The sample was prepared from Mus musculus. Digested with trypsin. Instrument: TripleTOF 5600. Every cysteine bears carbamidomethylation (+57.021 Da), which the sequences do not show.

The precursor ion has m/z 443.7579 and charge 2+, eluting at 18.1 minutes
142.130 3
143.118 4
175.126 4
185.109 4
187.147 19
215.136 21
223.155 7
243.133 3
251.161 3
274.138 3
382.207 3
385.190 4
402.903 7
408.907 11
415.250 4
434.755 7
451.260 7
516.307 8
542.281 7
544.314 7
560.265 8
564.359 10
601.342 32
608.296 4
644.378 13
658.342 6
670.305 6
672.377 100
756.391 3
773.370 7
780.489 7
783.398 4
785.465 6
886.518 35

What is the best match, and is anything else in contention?
TLAGQQIR
Confidence in the match: almost certain, 98%

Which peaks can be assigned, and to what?
187.147 is a(2), 215.136 is b(2), 434.755 is p-H2O 2+, 544.314 is y(4), 601.342 is y(5), 672.377 is y(6), 785.465 is y(7)